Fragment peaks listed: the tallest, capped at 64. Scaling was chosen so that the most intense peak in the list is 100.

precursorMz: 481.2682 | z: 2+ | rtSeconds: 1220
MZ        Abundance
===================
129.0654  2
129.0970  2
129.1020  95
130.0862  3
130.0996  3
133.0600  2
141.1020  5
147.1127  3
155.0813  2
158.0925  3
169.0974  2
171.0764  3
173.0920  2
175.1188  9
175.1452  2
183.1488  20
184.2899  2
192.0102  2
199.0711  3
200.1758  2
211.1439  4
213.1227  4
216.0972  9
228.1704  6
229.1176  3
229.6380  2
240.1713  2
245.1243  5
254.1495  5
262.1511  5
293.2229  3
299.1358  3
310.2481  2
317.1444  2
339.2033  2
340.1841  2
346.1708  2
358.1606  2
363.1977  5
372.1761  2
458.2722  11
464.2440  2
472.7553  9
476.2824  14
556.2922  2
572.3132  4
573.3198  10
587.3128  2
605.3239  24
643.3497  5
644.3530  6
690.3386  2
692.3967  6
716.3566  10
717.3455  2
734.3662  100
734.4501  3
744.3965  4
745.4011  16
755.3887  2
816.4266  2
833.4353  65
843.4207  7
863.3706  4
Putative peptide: KVEELTSR
Match confidence: near certain
Other candidates: none
Modifications: none
Elemental formula: C40H72N12O15
Calculated monoisotopic mass: 960.5240 Da
Error: -2.2 ppm
Share of listed intensity explained: 53%
Bond coverage: 7 of 7
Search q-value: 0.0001
Order taken from the database: none
Fragment assignments: 734.3662 (y(6)), 833.4353 (y(7)), 605.3239 (y(5)), 476.2824 (y(4)), 458.2722 (y(4)-H2O), 716.3566 (y(6)-H2O), 175.1188 (y(1)), 472.7553 (prec-NH3 2+), 228.1704 (b(2)), 363.1977 (y(3)), 262.1511 (y(2)), 245.1243 (y(2)-NH3), 211.1439 (b(2)-NH3), 229.1176 (int. VE), 158.0925 (y(1)-NH3), 346.1708 (y(3)-NH3), 200.1758 (a(2)), 340.1841 (b(3)-NH3), 372.1761 (int. EEL), 358.1606 (int. VEE), 339.2033 (b(3)-H2O), 587.3128 (y(5)-H2O), 717.3455 (y(6)-NH3), 229.6380 (y(4)-H2O 2+)
Likely co-fragmented peptide: TNTANPVSR (2+), giving 216.0972 (b(2)), 317.1444 (b(3)), 572.3132 (y(5)), 643.3497 (y(6)), 744.3965 (y(7))

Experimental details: The sample was obtained from Marchantia polymorpha. The digestion used trypsin. These are HCD spectra acquired on Orbitrap Exploris 480.